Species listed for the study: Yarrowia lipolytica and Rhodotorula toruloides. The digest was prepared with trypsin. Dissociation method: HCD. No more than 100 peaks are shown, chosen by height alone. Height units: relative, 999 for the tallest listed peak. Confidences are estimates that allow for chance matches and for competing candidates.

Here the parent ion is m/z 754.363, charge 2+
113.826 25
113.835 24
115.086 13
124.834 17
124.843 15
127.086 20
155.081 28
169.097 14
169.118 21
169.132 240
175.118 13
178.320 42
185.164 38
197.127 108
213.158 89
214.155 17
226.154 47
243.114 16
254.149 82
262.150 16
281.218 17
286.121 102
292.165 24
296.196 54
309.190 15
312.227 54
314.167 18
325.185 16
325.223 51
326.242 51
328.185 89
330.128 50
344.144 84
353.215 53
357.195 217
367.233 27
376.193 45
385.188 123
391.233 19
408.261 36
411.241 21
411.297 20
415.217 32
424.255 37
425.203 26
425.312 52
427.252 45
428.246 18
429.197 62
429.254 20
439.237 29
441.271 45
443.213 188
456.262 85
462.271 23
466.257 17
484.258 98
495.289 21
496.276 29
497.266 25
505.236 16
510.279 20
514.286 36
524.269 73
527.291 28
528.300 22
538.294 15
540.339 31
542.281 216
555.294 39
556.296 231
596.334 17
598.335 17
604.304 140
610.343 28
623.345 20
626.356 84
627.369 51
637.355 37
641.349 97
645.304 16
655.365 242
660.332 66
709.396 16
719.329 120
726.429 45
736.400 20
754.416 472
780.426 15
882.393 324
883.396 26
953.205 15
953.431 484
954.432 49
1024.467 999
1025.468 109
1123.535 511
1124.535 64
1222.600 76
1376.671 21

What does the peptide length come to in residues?
The peptide has 14 residues.

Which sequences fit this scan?
#1 MGPVVAAYDVENSR (prob. 99%)

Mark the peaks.
1024.47 y9, 1123.54 y10, 953.43 y8, 882.39 y7, 169.13 internal PV-CO, 357.20 a4, 604.30 y5, 385.19 b4, 719.33 y6, 1025.47 y9 isotope, 197.13 internal PV, 286.12 b3, 484.26 b5, 456.26 a5, 344.14 internal DVE, 254.15 internal GPV, 1222.60 y11, 660.33 y12++, 1124.54 y10 isotope, 296.20 internal PVV, 353.22 internal GPVV, 954.43 y8 isotope, 376.19 y3, 555.29 b6, 155.08 internal GP, 367.23 internal PVVA, 883.40 y7 isotope, 1376.67 y13, 127.09 internal GP-CO, 505.24 y4, 262.15 y2, 175.12 y1

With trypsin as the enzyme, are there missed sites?
No missed cleavages.

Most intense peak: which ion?
The peak at m/z 1024.467 is assigned to y9, which represents the last 9 residues (AAYDVENSR), charge 1+.